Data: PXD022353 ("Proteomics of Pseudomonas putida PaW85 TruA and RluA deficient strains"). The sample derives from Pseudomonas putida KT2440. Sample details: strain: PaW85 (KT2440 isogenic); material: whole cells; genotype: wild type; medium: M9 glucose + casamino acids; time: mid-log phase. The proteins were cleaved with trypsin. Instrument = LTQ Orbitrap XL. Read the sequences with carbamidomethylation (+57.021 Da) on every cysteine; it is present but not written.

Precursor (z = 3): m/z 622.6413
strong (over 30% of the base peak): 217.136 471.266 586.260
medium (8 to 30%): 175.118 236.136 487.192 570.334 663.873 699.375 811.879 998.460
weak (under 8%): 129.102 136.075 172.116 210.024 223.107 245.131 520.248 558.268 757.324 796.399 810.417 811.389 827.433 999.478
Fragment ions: 175.118 y1; 236.136 y4++; 471.266 y4; 487.192 b4; 520.248 b9++; 558.268 a5; 570.334 y5; 586.260 b5; 699.375 y6; 796.399 b7; 827.433 y7
Possible identities:
  SDFHVPLNEQEVPAQR (confidence 99%)
Modifications: none; Chemical formula: C81H124N24O27; Precursor mass error: -2.5 ppm; Intensity explained: 67%; Species: Pseudomonas putida; Neutral mass: 1864.902 Da; Residues whose order the peaks leave open: S1-H4, P6-L7, N8-E9, P13-Q15